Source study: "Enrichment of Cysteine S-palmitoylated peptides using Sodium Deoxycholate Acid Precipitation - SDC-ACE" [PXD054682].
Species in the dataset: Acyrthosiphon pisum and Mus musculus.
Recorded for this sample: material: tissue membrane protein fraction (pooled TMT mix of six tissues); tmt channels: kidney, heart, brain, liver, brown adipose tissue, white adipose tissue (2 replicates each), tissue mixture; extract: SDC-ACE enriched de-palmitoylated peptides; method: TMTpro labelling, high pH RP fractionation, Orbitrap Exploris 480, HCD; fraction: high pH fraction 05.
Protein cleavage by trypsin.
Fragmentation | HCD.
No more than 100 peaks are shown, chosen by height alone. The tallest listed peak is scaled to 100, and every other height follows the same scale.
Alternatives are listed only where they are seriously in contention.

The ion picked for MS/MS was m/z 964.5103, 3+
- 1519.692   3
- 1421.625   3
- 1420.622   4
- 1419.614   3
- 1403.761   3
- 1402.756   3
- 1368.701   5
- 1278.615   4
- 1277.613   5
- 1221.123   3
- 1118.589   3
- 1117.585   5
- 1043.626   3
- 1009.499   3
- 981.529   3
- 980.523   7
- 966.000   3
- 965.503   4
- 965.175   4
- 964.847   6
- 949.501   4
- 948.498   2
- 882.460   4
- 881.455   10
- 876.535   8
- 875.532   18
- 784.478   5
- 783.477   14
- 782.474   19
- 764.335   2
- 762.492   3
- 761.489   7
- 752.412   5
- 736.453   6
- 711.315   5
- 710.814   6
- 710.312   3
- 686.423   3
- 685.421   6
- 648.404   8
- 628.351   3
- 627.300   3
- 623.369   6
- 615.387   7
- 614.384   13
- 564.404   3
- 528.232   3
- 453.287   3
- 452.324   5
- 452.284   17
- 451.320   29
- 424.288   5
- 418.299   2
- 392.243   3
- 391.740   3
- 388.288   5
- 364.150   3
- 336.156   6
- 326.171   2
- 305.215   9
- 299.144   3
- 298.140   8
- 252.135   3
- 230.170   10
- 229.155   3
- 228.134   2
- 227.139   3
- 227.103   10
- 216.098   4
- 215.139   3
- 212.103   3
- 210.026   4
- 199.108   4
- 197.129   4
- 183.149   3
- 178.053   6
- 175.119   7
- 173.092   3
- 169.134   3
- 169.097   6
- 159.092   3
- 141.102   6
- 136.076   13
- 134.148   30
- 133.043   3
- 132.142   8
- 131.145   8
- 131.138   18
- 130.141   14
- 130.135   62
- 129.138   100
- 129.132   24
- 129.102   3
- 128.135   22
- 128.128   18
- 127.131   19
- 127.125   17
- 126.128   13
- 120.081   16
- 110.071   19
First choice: (tmtpro)-FPVLNPATEEVIC(cam)HVEEGDK(tmtpro)
Confidence: secure
Modifications: a TMTpro tag on the N-terminus, carbamidomethylation on C13 and a TMTpro tag on K20; Calculated monoisotopic mass: 2890.5032 Da; Matched intensity: 67%; Bond coverage: 13 of 19; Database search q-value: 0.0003; Stretches of unproven order: P2-V3, P6-A7, T8-E10, V11-I12, G18-D19
Ions assigned: 110.071 = immonium H; 120.081 = immonium F; 126.128 = tag reporter; 127.125 = tag reporter; 127.131 = tag reporter; 128.128 = tag reporter; 128.135 = tag reporter; 129.132 = tag reporter; 129.138 = tag reporter; 130.135 = tag reporter; 130.141 = tag reporter; 131.138 = tag reporter; 131.145 = tag reporter; 132.142 = tag reporter; 133.043 = immonium C(cam); 134.148 = tag reporter; 305.215 = tag ion; 424.288 = a1; 451.320 = y1; 452.284 = b1; 452.324 = y1 iso1; 453.287 = b1 iso1; 528.232 = int. PATEE; 623.369 = y3; 627.300 = int. PATEEV; 648.404 = b3; 752.412 = y4; 761.489 = b4; 762.492 = b4 iso1; 875.532 = b5; 876.535 = b5 iso1; 881.455 = y5; 882.460 = y5 iso1; 980.523 = y6; 981.529 = y6 iso1; 1043.626 = b7; 1117.585 = y7; 1118.589 = y7 iso1; 1277.613 = y8; 1278.615 = y8 iso1; 1402.756 = b10; 1403.761 = b10 iso1